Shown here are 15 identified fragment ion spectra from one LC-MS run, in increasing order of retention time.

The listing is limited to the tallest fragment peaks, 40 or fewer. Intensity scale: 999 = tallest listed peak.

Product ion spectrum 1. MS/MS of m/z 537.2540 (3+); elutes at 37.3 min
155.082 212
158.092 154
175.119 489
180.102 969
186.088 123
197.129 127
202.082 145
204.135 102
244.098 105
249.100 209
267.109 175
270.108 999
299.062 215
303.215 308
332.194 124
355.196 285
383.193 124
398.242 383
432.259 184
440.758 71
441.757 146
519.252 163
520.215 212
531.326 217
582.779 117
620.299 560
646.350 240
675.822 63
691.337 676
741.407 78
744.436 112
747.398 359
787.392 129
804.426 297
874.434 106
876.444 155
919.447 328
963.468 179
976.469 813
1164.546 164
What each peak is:
175.119  y1 +R
303.215  y2 +K
432.259  y3 +E
531.326  y4 +V
646.350  y5 +D
747.398  y6 +T
876.444  y7 +E
963.468  y8 +S
1164.546  y10 +SN
582.779  y10^2+
158.092  y1-17
197.129  b2-64
Matches:
  LM[+15.9949]NASNSETDVEKR - 0.99
Modifications: oxidation on M2
Formula: C63H108N20O27S
Calculated monoisotopic mass: 1608.7413 Da
Explained intensity: 25%
Backbone bonds with an ion: 9 of 13
Protein: Oligopeptide/dipeptide ABC transporter, periplasmic substrate-binding protein (SPO3774, Q5LLZ1)

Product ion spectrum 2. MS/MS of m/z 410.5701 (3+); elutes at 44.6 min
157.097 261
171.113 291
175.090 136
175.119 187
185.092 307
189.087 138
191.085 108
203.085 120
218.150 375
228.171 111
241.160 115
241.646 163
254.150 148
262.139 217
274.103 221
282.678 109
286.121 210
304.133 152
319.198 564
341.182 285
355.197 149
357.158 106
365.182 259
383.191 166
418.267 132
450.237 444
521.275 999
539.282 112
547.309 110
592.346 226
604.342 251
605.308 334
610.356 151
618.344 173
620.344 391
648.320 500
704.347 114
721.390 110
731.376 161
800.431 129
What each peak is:
218.150  y2 +AK
319.198  y3 +T
450.237  y4 +M
521.275  y5 +A
620.344  y6 +V
721.390  y7 +T
228.171  b2 +VK
610.356  b6
800.431  y8-18
592.346  b6-18
286.121  internal-AMT-18
304.133  internal-AMT
383.191  internal-PSPT
Matches:
  VKPSPTVAMTAK - 0.99
Modifications: none
Formula: C54H96N14O16S
Calculated monoisotopic mass: 1228.6849 Da
Explained intensity: 44%
Backbone bonds with an ion: 7 of 11
Protein: Aminotransferase (aspC-2, Q5LTZ6)

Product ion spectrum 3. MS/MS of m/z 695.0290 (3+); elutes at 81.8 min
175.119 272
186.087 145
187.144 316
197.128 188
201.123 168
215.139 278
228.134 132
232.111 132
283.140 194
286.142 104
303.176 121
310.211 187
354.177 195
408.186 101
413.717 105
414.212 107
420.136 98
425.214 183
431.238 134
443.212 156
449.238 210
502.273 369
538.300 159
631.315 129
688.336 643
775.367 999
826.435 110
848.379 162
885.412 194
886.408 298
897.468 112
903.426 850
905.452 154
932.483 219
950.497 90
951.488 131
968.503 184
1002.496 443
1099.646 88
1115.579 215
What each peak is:
175.119  y1 +R
303.176  y2 +Q
431.238  y3 +Q
502.273  y4 +A
631.315  y5 +E
688.336  y6 +G
775.367  y7 +S
903.426  y8 +Q
1002.496  y9 +V
1115.579  y10 +L
215.139  b2 +IT
826.435  b8
897.468  b9 +A
968.503  b10 +A
414.212  y3-17
885.412  y8-18
886.408  y8-17
443.212  y8-18^2+
197.128  b2-18
310.211  b3-18
950.497  b10-18
187.144  a2
186.087  internal-AN
201.123  internal-LS
228.134  internal-VQ
283.140  internal-PAN
354.177  internal-PANA
425.214  internal-PANAA
538.300  internal-PANAAL
Matches:
  ITLSEPANAALVQSGEAQQR - 0.99
Modifications: none
Formula: C87H147N27O32
Calculated monoisotopic mass: 2082.0705 Da
Explained intensity: 83%
Backbone bonds with an ion: 13 of 19
Protein: Cysteine synthase B (cysK, Q5LR83)

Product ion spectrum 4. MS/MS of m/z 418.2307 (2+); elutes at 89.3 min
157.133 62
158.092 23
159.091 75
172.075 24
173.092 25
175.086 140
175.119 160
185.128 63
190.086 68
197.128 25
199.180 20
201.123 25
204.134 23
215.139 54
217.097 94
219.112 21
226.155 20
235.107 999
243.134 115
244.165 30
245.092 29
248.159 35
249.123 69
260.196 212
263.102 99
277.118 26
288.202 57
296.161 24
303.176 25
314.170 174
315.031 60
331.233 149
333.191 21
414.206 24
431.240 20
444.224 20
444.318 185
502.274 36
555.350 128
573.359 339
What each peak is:
260.196  y2 +LK
331.233  y3 +A
444.318  y4 +L
573.359  y5 +E
263.102  b2 +DF
555.350  y5-18
245.092  b2-18
235.107  a2
157.133  internal-LA-28
185.128  internal-LA
215.139  internal-EL-28
243.134  internal-EL
249.123  internal-FE-28
277.118  internal-FE
296.161  internal-ELA-18
314.170  internal-ELA
Matches:
  DFELALK - 0.98
Modifications: none
Formula: C39H62N8O12
Calculated monoisotopic mass: 834.4487 Da
Explained intensity: 72%
Backbone bonds with an ion: 4 of 6
Protein: Uncharacterized protein (HW564_20370, A0A850LML1)

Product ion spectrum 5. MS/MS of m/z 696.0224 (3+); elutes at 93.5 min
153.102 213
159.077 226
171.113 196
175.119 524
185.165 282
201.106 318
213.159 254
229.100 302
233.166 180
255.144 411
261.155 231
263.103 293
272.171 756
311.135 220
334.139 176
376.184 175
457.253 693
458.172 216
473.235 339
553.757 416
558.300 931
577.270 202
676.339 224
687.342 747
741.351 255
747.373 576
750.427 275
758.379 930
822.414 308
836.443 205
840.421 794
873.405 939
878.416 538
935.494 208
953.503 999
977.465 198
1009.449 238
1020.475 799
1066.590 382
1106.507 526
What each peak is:
175.119  y1 +R
272.171  y2 +P
457.253  y4 +GQ
558.300  y5 +T
687.342  y6 +E
758.379  y7 +A
873.405  y8 +D
1020.475  y9 +F
171.113  b2 +GL
741.351  b8
840.421  b9 +V
953.503  b10 +L
1066.590  b11 +L
255.144  y2-17
153.102  b2-18
822.414  b9-18
935.494  b10-18
159.077  internal-TG
185.165  internal-VL-28
213.159  internal-VL
263.103  internal-FD
334.139  internal-FDA
376.184  internal-LFD
Matches:
  GLSSHTGTVLLFDAETGQPR - 0.99
Modifications: none
Formula: C90H144N26O31
Calculated monoisotopic mass: 2085.0491 Da
Explained intensity: 69%
Backbone bonds with an ion: 12 of 19
Protein: Ornithine cyclodeaminase/mu-crystallin family protein (SPO3832, Q5LLT9)
Probably mixed in: LGLPMMAVNNSSR, charge 2, m/z 695.35; its peaks: y5 577.270, y6 676.339, y7 747.373, y8 878.416, y9 1009.449, y10 1106.507

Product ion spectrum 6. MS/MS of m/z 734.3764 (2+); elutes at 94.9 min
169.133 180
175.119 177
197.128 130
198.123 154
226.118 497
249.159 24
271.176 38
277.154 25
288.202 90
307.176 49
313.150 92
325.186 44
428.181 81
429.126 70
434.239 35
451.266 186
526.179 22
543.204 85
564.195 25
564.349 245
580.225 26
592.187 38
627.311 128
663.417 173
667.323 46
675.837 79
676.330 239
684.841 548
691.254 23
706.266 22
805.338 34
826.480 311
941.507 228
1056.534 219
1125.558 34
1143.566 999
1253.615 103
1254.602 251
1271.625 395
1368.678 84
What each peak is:
175.119  y1 +R
288.202  y2 +I
451.266  y3 +Y
564.349  y4 +L
663.417  y5 +V
826.480  y6 +Y
941.507  y7 +D
1056.534  y8 +D
1143.566  y9 +S
1271.625  y10 +Q
1368.678  y11 +P
684.841  y11^2+
197.128  b2 +VP
325.186  b3 +Q
805.338  b7
271.176  y2-17
434.239  y3-17
1125.558  y9-18
1253.615  y10-18
1254.602  y10-17
627.311  y10-18^2+
675.837  y11-18^2+
676.330  y11-17^2+
307.176  b3-18
169.133  a2
198.123  internal-PQ-28
226.118  internal-PQ
249.159  internal-LY-28
277.154  internal-LY
313.150  internal-PQS
543.204  internal-PQSDD
706.266  internal-PQSDDY
Matches:
  VPQSDDYVLYIR - 0.99
Modifications: none
Formula: C67H102N16O21
Calculated monoisotopic mass: 1466.7405 Da
Explained intensity: 95%
Backbone bonds with an ion: 11 of 11
Protein: BNR/Asp-box repeat domain protein (SPO2210, Q5LRB9)

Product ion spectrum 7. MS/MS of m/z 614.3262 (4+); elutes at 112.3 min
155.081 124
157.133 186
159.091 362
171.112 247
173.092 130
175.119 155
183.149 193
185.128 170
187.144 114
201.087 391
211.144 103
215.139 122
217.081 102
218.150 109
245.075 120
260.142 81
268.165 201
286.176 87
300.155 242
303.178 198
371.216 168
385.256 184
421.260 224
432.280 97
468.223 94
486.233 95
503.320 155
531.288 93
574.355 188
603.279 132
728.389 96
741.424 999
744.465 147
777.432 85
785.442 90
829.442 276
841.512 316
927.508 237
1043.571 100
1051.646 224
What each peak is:
218.150  y2 +AK
432.280  y4 +TL
503.320  y5 +A
574.355  y6 +A
744.465  y8 +GL
841.512  y9 +P
421.260  y9^2+
1051.646  y11 +PI
785.442  y15^2+
171.112  b2 +GL
300.155  b3 +E
268.165  internal-IPG
286.176  internal-ATL
Matches:
  GLEDEANGVQMMKPIPGLAATLAK - 0.90
Modifications: none
Formula: C106H180N28O34S2
Calculated monoisotopic mass: 2453.2658 Da
Explained intensity: 31%
Backbone bonds with an ion: 10 of 23
Protein: fructose-bisphosphate aldolase (fda, Q5LS70)
Probably mixed in: EAVWPLLDAGR, charge 2, m/z 613.83; its peaks: y1 175.119, b2 201.087, y3 303.178, b4 486.233, y5 531.288, y7 741.424, y8 927.508

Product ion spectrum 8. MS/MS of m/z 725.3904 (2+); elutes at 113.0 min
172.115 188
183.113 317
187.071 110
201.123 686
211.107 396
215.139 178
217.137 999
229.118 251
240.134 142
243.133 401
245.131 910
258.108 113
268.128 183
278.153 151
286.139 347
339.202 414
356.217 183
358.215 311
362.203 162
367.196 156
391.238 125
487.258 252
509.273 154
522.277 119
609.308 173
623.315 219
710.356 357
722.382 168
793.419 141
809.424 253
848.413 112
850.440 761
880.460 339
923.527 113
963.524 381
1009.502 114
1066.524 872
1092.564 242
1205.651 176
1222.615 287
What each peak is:
362.203  y3 +NTK
509.273  y4 +F
623.315  y5 +N
722.382  y6 +V
793.419  y7 +A
850.440  y8 +G
963.524  y9 +I
1092.564  y10 +E
1205.651  y11 +L
245.131  b2 +ML
358.215  b3 +L
487.258  b4 +E
217.137  a2
215.139  internal-LE-28
243.133  internal-LE
356.217  internal-LLE
Matches:
  MLLEIGAVNFNTK - 0.99
Modifications: none
Formula: C65H108N16O19S
Calculated monoisotopic mass: 1448.7697 Da
Explained intensity: 47%
Backbone bonds with an ion: 9 of 12
Protein: Orotate phosphoribosyltransferase (pyrE, Q5LQ42)
Probably mixed in: EVGVGEAVTSMLMK, charge 2, m/z 725.87; its peaks: b2 229.118, y2 278.153, b3 286.139, y3 391.238, y4 522.277, y5 609.308, y6 710.356, y7 809.424, y8 880.460, y9 1009.502, y10 1066.524, y12 1222.615

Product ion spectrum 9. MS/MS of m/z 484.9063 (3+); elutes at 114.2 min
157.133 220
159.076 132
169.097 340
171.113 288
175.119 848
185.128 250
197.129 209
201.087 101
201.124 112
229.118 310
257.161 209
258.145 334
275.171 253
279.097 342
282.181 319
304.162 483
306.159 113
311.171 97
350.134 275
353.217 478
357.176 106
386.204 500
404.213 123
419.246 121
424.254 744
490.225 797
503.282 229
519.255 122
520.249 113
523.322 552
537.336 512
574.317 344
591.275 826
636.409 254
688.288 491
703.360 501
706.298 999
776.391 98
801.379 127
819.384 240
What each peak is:
275.171  y2 +QK
404.213  y3 +E
503.282  y4 +V
574.317  y5 +A
703.360  y6 +E
171.113  b2 +GL
257.161  y2-18
258.145  y2-17
386.204  y3-18
Matches:
  GLYDAMVEAVEQK - 0.99
Modifications: none
Formula: C63H101N15O22S
Calculated monoisotopic mass: 1451.6966 Da
Explained intensity: 21%
Backbone bonds with an ion: 6 of 12
Protein: Imidazole glycerol phosphate synthase subunit HisH (hisH, Q5LU93)
Probably mixed in: VPALAALLDTGEER, charge 3, m/z 485.60; its peaks: y1 175.119, b2 197.129, y2 304.162, y4 490.225, b6 523.322, y5 591.275, b7 636.409, y6 706.298, y7 819.384

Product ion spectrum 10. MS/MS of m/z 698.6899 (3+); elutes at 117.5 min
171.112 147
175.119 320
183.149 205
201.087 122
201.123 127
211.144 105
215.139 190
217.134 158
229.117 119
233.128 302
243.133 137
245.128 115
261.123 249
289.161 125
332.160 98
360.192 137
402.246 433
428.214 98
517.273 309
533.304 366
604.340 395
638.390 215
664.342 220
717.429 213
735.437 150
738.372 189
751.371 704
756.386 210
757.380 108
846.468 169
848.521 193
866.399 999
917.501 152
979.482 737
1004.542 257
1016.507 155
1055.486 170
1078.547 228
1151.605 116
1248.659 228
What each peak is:
175.119  y1 +R
289.161  y2 +N
402.246  y3 +I
517.273  y4 +D
664.342  y5 +F
751.371  y6 +S
866.399  y7 +D
979.482  y8 +L
1078.547  y9 +V
243.133  b2 +LE
428.214  b4 +QG
756.386  b8
1016.507  b10 +PY
738.372  b8-18
215.139  a2
201.123  internal-LD-28
229.117  internal-LD
233.128  internal-PY-28
261.123  internal-PY
332.160  internal-APY
360.192  internal-PYV
Matches:
  LEQGIGSAPYVLDSFDINR - 0.99
Modifications: none
Formula: C93H144N24O31
Calculated monoisotopic mass: 2093.0429 Da
Explained intensity: 63%
Backbone bonds with an ion: 12 of 18
Protein: Oligopeptide/dipeptide uptake family ABC transporter, periplasmic substrate-binding protein (yejA, Q5LMM6)
Probably mixed in: LGKEPLPLPFSAELAGSTLR, charge 3, m/z 699.40; its peaks: b2 171.112, y5 533.304, y6 604.340, b6 638.390, y7 717.429, b7 735.437, y8 846.468, b8 848.521, y9 917.501, y10 1004.542, y11 1151.605, y12 1248.659

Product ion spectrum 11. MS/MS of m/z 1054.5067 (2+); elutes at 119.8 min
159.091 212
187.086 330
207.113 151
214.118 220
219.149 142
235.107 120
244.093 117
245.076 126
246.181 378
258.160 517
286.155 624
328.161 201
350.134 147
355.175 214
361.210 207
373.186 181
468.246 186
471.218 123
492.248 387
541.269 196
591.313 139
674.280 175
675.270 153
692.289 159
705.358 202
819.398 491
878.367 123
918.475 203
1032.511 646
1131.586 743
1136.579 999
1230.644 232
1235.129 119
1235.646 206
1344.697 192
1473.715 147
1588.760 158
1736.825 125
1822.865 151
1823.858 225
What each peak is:
246.181  y2 +VK
361.210  y3 +D
492.248  y4 +M
591.313  y5 +V
705.358  y6 +N
819.398  y7 +N
918.475  y8 +V
1032.511  y9 +N
1131.586  y10 +V
1230.644  y11 +V
1344.697  y12 +N
1588.760  y14 +DE
1822.865  y16 +SF
286.155  b2 +VW
373.186  b3 +S
878.367  b7
355.175  b3-18
258.160  a2
207.113  internal-SF-28
214.118  internal-NV
235.107  internal-SF
244.093  internal-EN
245.076  internal-DE
328.161  internal-NVN
350.134  internal-SFD
159.091  W immonium
1823.858  y16 isotope
Matches:
  VWSFDENVVNVNNVMDVK - 0.99
Modifications: none
Formula: C93H142N24O30S
Calculated monoisotopic mass: 2107.0044 Da
Explained intensity: 70%
Backbone bonds with an ion: 14 of 17
Protein: Uncharacterized protein (SPO1220, Q5LU38)

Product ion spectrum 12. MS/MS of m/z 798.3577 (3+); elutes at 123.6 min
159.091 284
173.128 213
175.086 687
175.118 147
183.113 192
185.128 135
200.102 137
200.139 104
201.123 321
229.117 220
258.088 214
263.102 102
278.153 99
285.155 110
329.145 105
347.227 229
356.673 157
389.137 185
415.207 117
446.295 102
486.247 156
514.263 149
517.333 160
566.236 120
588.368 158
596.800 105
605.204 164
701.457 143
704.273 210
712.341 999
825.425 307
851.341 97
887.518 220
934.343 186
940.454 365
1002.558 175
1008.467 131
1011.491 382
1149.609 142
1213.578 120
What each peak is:
278.153  y2 +MK
415.207  y3 +H
486.247  y4 +A
712.341  y6 +PE
356.673  y6^2+
825.425  y7 +L
940.454  y8 +D
1011.491  y9 +A
229.117  b2 +LD
201.123  a2
258.088  internal-PC[+57.0215]
566.236  internal-PEAHM
159.091  W immonium
Matches:
  LDPC[+57.0215]M[+15.9949]SEVFTWADLPEAHMK - 0.85
Modifications: carbamidomethylation on C4 and oxidation on M5
Formula: C105H157N25O33S3
Calculated monoisotopic mass: 2392.0538 Da
Explained intensity: 45%
Backbone bonds with an ion: 8 of 19
Protein: Crotonyl-CoA reductase (ccrA, Q5LXF6)
Probably mixed in: SLQNALEAQASGAFDGEIAAVTVK, charge 3, m/z 797.41; its peaks: y3 347.227, y4 446.295, b5 514.263, y5 517.333, y6 588.368, y7 701.457, y9 887.518, y11 1149.609

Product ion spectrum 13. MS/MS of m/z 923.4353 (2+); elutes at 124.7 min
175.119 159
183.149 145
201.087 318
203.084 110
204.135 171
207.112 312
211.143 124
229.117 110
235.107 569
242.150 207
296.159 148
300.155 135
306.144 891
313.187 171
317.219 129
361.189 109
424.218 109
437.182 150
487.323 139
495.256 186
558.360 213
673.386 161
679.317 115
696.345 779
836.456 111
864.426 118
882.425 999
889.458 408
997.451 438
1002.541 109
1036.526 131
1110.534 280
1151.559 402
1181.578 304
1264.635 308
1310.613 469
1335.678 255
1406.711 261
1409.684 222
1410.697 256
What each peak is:
175.119  y1 +R
696.345  y6
882.425  y7 +W
997.451  y8 +D
1110.534  y9 +I
1181.578  y10 +A
1310.613  y11 +E
1409.684  y12 +V
235.107  b2 +AY
306.144  b3 +A
437.182  b4 +M
679.317  y6-17
207.112  a2
201.087  internal-EA
203.084  internal-AM
229.117  internal-VE
300.155  internal-VEA
1410.697  y12 isotope
Matches:
  AYAMVEAIDWPGGFYR - 0.99
Modifications: none
Formula: C87H120N20O23S
Calculated monoisotopic mass: 1844.8556 Da
Explained intensity: 62%
Backbone bonds with an ion: 10 of 15
Protein: Phosphoribosylamine--glycine ligase (purD, Q5LTR8)

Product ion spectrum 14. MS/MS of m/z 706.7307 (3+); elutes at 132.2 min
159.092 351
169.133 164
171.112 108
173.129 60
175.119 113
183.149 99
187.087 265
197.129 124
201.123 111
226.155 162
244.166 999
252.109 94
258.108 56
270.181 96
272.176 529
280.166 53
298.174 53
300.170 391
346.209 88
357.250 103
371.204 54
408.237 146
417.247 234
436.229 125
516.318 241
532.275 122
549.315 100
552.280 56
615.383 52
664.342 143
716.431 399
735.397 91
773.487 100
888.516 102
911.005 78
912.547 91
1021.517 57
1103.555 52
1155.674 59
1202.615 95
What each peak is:
244.166  y2 +PK
357.250  y3 +I
773.487  y7
888.516  y8 +D
1155.674  y11 +GPI
300.170  b2 +LW
371.204  b3 +A
735.397  b6 +LNH
226.155  y2-18
664.342  b12-18^2+
272.176  a2
252.109  internal-NH
270.181  internal-GVL
436.229  internal-ALNH
159.092  W immonium
Matches:
  LWALNHIDGPIDGVLFIPK - 0.90
Modifications: none
Formula: C102H156N24O25
Calculated monoisotopic mass: 2117.1673 Da
Explained intensity: 53%
Backbone bonds with an ion: 8 of 18
Protein: Glycosyltransferase 61 catalytic domain-containing protein (SPO3864, Q5LLQ7)
Probably mixed in: GAEQSFDISADLHELAETPVTVVAAGAK, charge 4, m/z 707.36; its peaks: b3 258.108, y4 346.209, y5 417.247, y7 615.383, y8 716.431, y10 912.547

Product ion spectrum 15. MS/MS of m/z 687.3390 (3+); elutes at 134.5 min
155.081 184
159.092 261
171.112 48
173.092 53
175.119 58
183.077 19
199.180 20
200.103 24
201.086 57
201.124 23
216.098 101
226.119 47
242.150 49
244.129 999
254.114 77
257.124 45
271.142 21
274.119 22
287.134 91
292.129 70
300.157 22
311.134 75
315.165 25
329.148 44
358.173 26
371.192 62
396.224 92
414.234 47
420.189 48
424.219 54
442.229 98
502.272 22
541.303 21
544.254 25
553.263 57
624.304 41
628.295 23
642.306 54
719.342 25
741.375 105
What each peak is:
244.129  y3 +PGA
315.165  y4 +A
201.086  b2 +EA
329.148  b4 +AG
442.229  b5 +I
642.306  b7 +EA
741.375  b8 +V
226.119  y3-18
183.077  b2-18
254.114  b3-18
311.134  b4-18
424.219  b5-18
553.263  b6-18
624.304  b7-18
173.092  a2
414.234  a5
155.081  internal-PG
171.112  internal-GI
200.103  internal-QA
216.098  internal-SQ
242.150  internal-QL
257.124  internal-QQ
274.119  internal-WS
287.134  internal-SQA
292.129  internal-YQ
300.157  internal-GIE
358.173  internal-SQAA
371.192  internal-AGIE
420.189  internal-YQQ
159.092  W immonium
Matches:
  EAAGIEAVYQQLWSQAAPGA - 0.90
Modifications: none
Formula: C92H138N24O30
Calculated monoisotopic mass: 2059.0011 Da
Explained intensity: 90%
Backbone bonds with an ion: 7 of 19
Protein: Lipopolysaccharide core biosynthesis mannosyltransferase (lpcC, Q5LPP7)

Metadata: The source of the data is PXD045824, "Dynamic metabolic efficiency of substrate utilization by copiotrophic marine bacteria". Species listed for the study: Alteromonas macleodii and Ruegeria pomeroyi DSS-3. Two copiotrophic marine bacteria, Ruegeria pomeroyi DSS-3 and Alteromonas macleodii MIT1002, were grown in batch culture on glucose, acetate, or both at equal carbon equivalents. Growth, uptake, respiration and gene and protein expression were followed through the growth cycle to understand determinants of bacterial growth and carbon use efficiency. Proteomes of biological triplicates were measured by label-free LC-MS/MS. Recorded for this sample: strain: DSS-3; material: cells; medium: acetate. Cleavage enzyme: trypsin. What were the spectra measured on? Orbitrap Fusion.